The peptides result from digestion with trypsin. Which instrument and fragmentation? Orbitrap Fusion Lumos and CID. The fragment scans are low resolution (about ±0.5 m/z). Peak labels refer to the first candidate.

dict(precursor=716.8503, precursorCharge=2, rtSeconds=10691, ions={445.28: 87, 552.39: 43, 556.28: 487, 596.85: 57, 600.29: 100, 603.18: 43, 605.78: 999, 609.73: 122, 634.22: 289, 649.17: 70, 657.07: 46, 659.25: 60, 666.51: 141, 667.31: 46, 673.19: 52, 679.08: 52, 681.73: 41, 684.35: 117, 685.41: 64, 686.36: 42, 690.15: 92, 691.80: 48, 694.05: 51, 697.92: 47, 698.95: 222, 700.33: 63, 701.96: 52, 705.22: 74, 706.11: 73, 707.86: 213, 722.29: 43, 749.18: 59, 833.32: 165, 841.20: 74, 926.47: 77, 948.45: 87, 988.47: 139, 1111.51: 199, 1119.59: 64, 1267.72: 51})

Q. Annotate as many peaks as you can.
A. 600.29: y(5) | 988.47: y(9) | 445.28: b(2) | 833.32: b(6) | 948.45: b(7) | 1111.51: b(8) | 1267.72: b(10) | 707.86: prec-H2O^2

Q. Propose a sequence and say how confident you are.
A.
- [TMT6plex]-SQPAGYDYVGF, 99%

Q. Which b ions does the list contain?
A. b2, b6, b7, b8 and b10.

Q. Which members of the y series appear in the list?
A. y5 and y9.

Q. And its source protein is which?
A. Spectrin alpha chain, erythrocytic 1 (Spta1, D4A678), residues 2398 to 2408.